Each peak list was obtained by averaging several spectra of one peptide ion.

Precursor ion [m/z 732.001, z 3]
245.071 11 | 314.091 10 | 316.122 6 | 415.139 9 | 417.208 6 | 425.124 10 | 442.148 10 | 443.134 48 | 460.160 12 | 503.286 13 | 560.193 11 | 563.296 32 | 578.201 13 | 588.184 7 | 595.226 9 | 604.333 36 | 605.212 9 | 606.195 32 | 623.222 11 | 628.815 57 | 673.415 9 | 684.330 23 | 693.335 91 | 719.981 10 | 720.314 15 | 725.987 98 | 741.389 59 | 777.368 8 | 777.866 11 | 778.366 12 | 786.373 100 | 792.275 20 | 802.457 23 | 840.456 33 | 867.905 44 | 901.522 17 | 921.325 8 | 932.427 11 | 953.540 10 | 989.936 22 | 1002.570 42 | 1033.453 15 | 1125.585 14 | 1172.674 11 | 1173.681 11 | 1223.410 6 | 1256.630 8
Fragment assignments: 503.286 -> y4+, 604.333 -> y5+, 741.389 -> y6+, 840.456 -> y7+, 953.540 -> y8+, 1125.585 -> y10+, 563.296 -> y10++, 1256.630 -> y11+, 628.815 -> y11++, 693.335 -> y12++, 786.373 -> y13++, 867.905 -> y14++, 932.427 -> y15++, 989.936 -> y16++, 1033.453 -> y17++, 460.160 -> b4+, 623.222 -> b5+, 684.330 -> y12-H2O++, 777.368 -> y13-H2O++, 777.866 -> y13-NH3++, 314.091 -> b3-NH3+, 442.148 -> b4-H2O+, 443.134 -> b4-NH3+, 605.212 -> b5-H2O+, 606.195 -> b5-NH3+, 792.275 -> b6-NH3+, 1223.410 -> b10-H2O+, 595.226 -> a5+, 725.987 -> parent-H2O+++, 245.071 -> int DE, 316.122 -> int WE, 778.366 -> y13-NH3++ isotope
Candidate: QSDEYWEMGDIVHTLTNR
Confidence: high, 99%
PTMs: none
Formula: C94H140N26O33S
Calculated monoisotopic mass: 2192.9797 Da
Explained intensity: 81%
Cleavages seen: 13 of 17
Order taken from the database: G9-D10, L15-R18

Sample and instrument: Sample: Zea mays. Fragmentation technique: CID.